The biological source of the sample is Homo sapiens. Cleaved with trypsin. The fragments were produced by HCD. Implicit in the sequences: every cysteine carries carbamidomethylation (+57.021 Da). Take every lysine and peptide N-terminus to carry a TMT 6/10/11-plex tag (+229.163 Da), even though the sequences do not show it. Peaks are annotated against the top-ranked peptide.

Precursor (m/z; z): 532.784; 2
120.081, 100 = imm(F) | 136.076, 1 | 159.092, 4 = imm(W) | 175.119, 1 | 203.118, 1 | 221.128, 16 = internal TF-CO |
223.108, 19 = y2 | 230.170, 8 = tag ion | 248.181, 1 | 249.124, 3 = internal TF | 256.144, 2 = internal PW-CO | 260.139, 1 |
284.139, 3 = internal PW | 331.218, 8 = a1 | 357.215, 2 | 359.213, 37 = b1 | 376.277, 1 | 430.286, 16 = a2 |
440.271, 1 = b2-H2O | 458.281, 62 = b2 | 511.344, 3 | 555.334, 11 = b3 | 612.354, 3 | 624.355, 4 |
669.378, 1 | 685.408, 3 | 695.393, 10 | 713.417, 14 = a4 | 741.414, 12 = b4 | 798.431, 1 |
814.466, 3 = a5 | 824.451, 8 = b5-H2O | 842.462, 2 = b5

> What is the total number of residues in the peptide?
7 residues in total.

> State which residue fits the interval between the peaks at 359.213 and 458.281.
Difference 99.068, in line with valine (V) (residue mass 99.068).

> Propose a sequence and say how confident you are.
EVPWTFG
Estimated probability: 0.95

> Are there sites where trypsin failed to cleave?
None were missed.

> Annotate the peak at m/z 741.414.
The ion b4 accounts for m/z 741.414: the first 4 residues (EVPW), charge 1+.

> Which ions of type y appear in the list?
y2.